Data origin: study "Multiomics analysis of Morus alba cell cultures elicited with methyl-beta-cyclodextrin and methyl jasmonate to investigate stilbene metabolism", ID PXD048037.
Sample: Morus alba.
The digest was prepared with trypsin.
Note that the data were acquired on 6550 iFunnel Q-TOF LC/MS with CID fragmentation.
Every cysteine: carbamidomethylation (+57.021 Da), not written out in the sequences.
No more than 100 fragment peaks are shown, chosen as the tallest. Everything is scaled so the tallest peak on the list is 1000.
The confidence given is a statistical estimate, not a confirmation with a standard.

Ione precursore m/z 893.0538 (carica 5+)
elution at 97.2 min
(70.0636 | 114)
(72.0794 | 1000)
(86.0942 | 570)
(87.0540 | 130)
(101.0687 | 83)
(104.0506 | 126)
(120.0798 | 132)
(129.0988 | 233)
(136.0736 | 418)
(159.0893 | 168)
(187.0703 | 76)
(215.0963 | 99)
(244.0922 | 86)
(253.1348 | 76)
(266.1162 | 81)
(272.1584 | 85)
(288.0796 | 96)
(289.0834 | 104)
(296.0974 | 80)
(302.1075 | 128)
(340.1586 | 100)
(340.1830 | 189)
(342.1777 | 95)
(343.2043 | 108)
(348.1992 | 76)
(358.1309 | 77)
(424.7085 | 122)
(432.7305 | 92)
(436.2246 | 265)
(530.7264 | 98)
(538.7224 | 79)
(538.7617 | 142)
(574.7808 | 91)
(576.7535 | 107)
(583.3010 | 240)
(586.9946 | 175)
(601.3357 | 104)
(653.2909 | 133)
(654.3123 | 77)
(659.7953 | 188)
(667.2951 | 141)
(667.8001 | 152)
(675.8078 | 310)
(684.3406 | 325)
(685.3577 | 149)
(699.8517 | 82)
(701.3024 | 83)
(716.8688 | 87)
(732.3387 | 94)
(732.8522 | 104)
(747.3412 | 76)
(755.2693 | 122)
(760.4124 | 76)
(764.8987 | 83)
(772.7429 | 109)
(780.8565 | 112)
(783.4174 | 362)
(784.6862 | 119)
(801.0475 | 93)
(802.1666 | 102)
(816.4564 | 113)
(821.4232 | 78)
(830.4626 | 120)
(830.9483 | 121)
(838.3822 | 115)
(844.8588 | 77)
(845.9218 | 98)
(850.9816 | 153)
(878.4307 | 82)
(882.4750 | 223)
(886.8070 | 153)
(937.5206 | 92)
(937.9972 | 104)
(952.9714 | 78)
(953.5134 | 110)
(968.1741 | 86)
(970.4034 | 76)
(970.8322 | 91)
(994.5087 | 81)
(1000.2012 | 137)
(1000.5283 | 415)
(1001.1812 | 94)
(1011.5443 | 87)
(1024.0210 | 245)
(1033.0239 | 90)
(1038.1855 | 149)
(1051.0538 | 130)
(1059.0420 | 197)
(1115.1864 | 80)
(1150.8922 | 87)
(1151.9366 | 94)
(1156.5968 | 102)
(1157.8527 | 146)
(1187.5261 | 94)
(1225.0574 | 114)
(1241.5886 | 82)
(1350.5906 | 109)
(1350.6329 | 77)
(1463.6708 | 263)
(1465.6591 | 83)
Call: LREETNSNDQYLPPFVIVDENGKPVGPIVDGDAVVTFNFR
Posterior probability: 0.90
Mods: none; Calculated mass: 4460.2288 Da; Precursor mass error: +0.8 ppm; Observed mass: 4460.233 Da; Order taken from the database: L1-Q10, P14-D32, N38-R40
Peak identities: 70.0636 immonium P, 72.0794 immonium V, 86.0942 immonium L/I, 87.0540 immonium N, 120.0798 immonium F, 136.0736 immonium Y, 244.0922 int. GDA, 288.0796 int. DGD, 342.1777 int. PPF, 436.2246 y(3), 583.3010 y(4), 667.2951 b(11)-NH3++, 667.8001 b(11)-NH3++ iso1, 675.8078 b(11)++, 684.3406 y(5), 732.3387 b(12)++, 780.8565 b(13)++, 783.4174 y(6), 882.4750 y(7), 953.5134 y(8), 1000.2012 y(28)+++, 1000.5283 y(28)+++ iso1, 1187.5261 b(10), 1350.5906 b(11), 1463.6708 b(12)